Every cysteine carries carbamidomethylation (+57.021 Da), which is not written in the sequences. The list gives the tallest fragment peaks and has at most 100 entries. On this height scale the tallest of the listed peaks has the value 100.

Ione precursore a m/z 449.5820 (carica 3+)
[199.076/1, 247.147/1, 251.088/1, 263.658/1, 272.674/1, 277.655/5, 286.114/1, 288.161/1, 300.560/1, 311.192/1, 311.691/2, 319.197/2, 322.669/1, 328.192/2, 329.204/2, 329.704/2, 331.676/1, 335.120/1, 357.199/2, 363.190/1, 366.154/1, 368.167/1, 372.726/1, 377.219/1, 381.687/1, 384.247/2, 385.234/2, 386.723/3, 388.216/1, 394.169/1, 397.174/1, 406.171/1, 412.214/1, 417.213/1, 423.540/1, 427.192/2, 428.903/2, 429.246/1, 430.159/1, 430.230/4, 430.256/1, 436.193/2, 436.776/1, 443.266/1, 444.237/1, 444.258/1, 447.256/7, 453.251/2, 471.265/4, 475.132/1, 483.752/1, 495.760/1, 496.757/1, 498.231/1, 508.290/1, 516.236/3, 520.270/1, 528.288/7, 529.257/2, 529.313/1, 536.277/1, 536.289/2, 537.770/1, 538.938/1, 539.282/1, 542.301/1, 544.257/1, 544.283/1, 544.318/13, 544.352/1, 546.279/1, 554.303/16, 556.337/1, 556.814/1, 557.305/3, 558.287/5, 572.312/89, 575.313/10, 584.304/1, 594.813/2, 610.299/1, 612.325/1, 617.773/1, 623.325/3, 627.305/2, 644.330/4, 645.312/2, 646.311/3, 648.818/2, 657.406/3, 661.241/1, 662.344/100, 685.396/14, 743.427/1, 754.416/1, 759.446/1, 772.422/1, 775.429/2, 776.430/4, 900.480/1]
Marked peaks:
319.197,y3 +TAK
447.256,y4 +Q
575.313,y5 +Q
288.161,y5^2+
662.344,y6 +S
331.676,y6^2+
775.429,y7 +I
388.216,y7^2+
539.282,y11^2+
471.265,b5
572.312,b6 +T
685.396,b7 +I
772.422,b8 +S
386.723,b8^2+
900.480,b9 +Q
429.246,y4-H2O
430.230,y4-NH3
557.305,y5-H2O
558.287,y5-NH3
644.330,y6-H2O
645.312,y6-NH3
322.669,y6-H2O^2+
453.251,b5-H2O
554.303,b6-H2O
277.655,b6-H2O^2+
754.416,b8-H2O
544.318,a6
657.406,a7
Peptide: IRGGSTISQQTAK (0.99)
PTMs: none | Molecular formula: C55H99N19O20 | Calculated monoisotopic mass: 1345.7314 Da | Mass error: -5.3 ppm | Backbone bonds with an ion: 7 of 12 | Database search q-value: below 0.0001 | Precursor neutral mass: 1345.724 Da | Residues the ladder does not order: I1-R2, G3-S5, T11-K13

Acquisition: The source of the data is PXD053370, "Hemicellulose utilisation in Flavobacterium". organism=Flavobacterium sp. F52. Sample conditions: material: whole cells; medium: minimal A medium with glucose. Enzymatic digestion was performed using trypsin. Measured on Orbitrap Fusion.